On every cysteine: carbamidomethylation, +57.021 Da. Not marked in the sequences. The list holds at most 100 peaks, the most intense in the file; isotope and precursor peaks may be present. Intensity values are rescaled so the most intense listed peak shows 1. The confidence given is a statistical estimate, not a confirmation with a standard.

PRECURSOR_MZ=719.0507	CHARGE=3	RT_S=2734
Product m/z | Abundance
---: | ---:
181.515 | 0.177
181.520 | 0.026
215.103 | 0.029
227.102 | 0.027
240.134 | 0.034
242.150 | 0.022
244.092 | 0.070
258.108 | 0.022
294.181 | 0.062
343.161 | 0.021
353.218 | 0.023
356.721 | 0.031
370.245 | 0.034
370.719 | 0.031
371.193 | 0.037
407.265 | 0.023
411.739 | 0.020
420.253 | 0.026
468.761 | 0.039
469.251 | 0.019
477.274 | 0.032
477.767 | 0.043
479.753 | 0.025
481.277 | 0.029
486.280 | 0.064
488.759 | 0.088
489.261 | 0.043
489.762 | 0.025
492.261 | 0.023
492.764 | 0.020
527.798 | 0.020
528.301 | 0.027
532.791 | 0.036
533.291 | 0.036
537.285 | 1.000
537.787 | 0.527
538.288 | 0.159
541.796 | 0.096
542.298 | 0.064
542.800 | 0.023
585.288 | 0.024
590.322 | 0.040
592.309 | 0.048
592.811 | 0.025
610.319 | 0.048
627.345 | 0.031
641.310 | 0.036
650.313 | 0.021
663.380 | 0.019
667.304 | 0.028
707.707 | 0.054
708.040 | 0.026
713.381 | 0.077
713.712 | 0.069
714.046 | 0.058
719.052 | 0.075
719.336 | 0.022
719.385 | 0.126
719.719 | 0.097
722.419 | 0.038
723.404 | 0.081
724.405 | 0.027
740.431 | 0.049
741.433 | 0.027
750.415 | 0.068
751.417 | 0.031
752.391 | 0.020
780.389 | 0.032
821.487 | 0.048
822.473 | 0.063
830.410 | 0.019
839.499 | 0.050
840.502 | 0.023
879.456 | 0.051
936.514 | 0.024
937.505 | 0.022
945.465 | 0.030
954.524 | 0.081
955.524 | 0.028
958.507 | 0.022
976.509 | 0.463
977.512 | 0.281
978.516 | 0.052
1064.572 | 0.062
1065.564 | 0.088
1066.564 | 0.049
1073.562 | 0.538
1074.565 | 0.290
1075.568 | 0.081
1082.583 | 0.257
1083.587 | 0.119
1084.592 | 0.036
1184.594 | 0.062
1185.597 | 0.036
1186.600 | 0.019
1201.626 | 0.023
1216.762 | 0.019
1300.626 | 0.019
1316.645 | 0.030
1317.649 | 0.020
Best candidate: QKLQELVDQPPESQQLFK
Conf.: very high, 99%
Elemental formula: C96H155N25O31
Calculated monoisotopic mass: 2154.1321 Da
Protein match: Ubiquitin-like domain-containing protein (CHLRE_12g554750v5, A0A2K3D5V9)
Species: Chlamydomonas reinhardtii
Residues whose order the peaks leave open: Q1-L3, Q4-E5, F17-K18
Peak annotations: {"215.103": "int. VD", "227.102": "int. PE", "240.134": "b2-17", "242.150": "int. LQ", "244.092": "int. DQ", "258.108": "int. QE", "294.181": "y2", "343.161": "int. VDQ", "353.218": "b3-17", "370.245": "b3", "370.719": "b6^2", "371.193": "int. LQE", "407.265": "y3", "411.739": "b7-17^2", "420.253": "b7^2", "468.761": "b8-18^2", "469.251": "b8-17^2", "477.767": "b8^2", "479.753": "y8-18^2", "481.277": "b4-17", "488.759": "y8^2", "489.261": "y8^2 isotope", "489.762": "y8^2 2nd isotope", "532.791": "b9-18^2", "533.291": "b9-18^2 isotope", "537.285": "y9^2", "537.787": "y9^2 isotope", "538.288": "y9^2 2nd isotope", "541.796": "b9^2", "542.298": "b9^2 isotope", "542.800": "b9^2 2nd isotope", "590.322": "b10^2", "592.309": "y10-18^2", "592.811": "y10-18^2 isotope", "610.319": "b5-17", "627.345": "b5", "650.313": "y11-17^2", "663.380": "y5", "667.304": "int. PPESQQ", "713.381": "p-17^3", "713.712": "p-17^3 isotope", "714.046": "p-17^3 2nd isotope", "719.052": "p^3", "719.385": "p^3 isotope", "719.719": "p^3 2nd isotope", "722.419": "b6-18", "723.404": "b6-17", "724.405": "b6-17 isotope", "740.431": "b6", "741.433": "b6 isotope", "750.415": "y6", "751.417": "y6 isotope", "821.487": "b7-18", "822.473": "b7-17", "839.499": "b7", "840.502": "b7 isotope", "879.456": "y7", "936.514": "b8-18", "937.505": "b8-17", "954.524": "b8", "955.524": "b8 isotope", "958.507": "y8-18", "976.509": "y8", "977.512": "y8 isotope", "978.516": "y8 2nd isotope", "1064.572": "b9-18", "1065.564": "b9-17", "1066.564": "b9-17 isotope", "1073.562": "y9", "1074.565": "y9 isotope", "1075.568": "y9 2nd isotope", "1082.583": "b9", "1083.587": "b9 isotope", "1084.592": "b9 2nd isotope", "1184.594": "y10-17", "1185.597": "y10-17 isotope", "1186.600": "y10-17 2nd isotope", "1201.626": "y10", "1316.645": "y11", "1317.649": "y11 isotope"}

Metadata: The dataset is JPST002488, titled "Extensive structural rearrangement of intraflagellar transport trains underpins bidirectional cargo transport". Source organism: Chlamydomonas reinhardtii. Sample conditions: strain: CC-4422 (dhc1b-3, mt+); genotype: dhc1b-3 temperature-sensitive dynein-2 heavy chain mutant; material: cilia; treatment: 34 °C for 10 hours, in situ DSSO cross-linking; medium: Tris-acetate-phosphate (TAP); extract: DSSO cross-linked peptides, size exclusion chromatography fraction; fraction: SEC C4. The proteins were cleaved with trypsin. The instrument used was Orbitrap Eclipse.